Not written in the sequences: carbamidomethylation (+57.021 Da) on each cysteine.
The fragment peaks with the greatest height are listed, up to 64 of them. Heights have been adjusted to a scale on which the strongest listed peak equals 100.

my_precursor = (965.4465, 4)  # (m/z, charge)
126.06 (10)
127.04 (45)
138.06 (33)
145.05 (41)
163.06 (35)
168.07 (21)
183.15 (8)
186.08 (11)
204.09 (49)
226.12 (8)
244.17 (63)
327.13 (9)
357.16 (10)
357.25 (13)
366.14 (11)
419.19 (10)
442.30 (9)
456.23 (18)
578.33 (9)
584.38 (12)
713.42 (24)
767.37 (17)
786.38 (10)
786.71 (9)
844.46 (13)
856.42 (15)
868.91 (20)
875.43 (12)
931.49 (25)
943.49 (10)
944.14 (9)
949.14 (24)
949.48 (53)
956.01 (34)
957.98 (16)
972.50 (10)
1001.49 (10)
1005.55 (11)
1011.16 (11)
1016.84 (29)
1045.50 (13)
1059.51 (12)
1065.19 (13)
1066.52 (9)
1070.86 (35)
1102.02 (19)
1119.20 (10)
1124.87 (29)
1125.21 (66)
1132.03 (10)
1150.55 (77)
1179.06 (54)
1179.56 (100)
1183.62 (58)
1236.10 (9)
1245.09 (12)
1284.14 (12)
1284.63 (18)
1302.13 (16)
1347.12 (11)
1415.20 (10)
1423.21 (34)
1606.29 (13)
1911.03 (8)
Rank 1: FDRYRLN[+1216.4229]YSLPTGQSMEVQLPK (highly likely)
Chemical formula: C164H260N34O70S; Theoretical neutral mass: 3857.7551 Da; Precursor error: +0.5 ppm; Intensity explained: 38%; Source protein: Tenascin (Tnc, Q80YX1); Protein positions: 1012-1033; Precursor neutral mass: 3857.757 Da; Order not fixed by the main ion series: F1-Q14, V18-Q19, P21-K22
Peak assignments:
138.06 → ox HexNAc fragment
168.07 → ox HexNAc-2H2O
186.08 → ox HexNAc-H2O
204.09 → ox HexNAc
244.17 → y2+
357.25 → y3+
366.14 → ox HexHexNAc
584.38 → y5+
713.42 → y6+
844.46 → y7+
931.49 → y8+
949.14 → Y1+++
949.48 → Y1+++ iso1
1016.84 → Y2+++
1070.86 → Y3+++
1124.87 → Y4+++
1125.21 → Y4+++ iso1
1423.21 → Y1++

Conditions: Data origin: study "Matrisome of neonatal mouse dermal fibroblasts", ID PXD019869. Sample species: Mus musculus. The study compares the protein composition of extracellular matrices deposited in vitro by neonatal mouse dermal fibroblasts from wild-type, Spag17 heterozygous and Spag17 knockout mice. Cell-derived matrices were decellularized and analysed by label-free LC-MS/MS proteomics. Conditions of this sample: material: extracellular matrix deposited by neonatal dermal fibroblasts; genotype: Spag17 heterozygous; extract: decellularized matrix, urea solubilized, deglycosylated, Lys-C/trypsin digest. The protease used was trypsin. Mass spectrometer used: LTQ Orbitrap Velos.